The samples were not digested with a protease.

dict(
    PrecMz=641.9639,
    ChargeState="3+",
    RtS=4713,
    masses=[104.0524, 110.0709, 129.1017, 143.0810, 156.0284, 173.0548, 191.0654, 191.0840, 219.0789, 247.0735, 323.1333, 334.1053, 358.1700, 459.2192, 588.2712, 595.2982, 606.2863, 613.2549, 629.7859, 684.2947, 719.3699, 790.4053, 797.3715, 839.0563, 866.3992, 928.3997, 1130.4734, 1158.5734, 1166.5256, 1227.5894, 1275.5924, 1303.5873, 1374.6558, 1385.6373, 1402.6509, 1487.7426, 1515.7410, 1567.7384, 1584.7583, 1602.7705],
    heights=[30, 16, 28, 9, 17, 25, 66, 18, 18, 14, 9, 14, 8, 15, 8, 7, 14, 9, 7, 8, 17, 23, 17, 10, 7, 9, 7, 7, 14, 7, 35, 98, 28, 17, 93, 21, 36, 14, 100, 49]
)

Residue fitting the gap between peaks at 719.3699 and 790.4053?
Observed 71.0354, residue mass 71.0371, matched to alanine (A).

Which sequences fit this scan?
DNKTFLAMMNHVLSMDG [confident, 99%]

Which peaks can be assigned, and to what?
104.0524 imm. M, 110.0709 imm. H, 173.0548 y(2)-H2O, 191.0654 y(2), 191.0840 internal-SM-CO, 219.0789 internal-SM, 247.0735 internal-MD, 334.1053 internal-SMD, 358.1700 b(3), 459.2192 b(4), 588.2712 b(5)-H2O, 606.2863 b(5), 719.3699 b(6), 790.4053 b(7), 1166.5256 b(10), 1275.5924 a(11), 1303.5873 b(11), 1374.6558 a(12), 1385.6373 b(12)-NH3, 1402.6509 b(12), 1487.7426 a(13), 1515.7410 b(13), 1584.7583 b(14)-H2O, 1602.7705 b(14)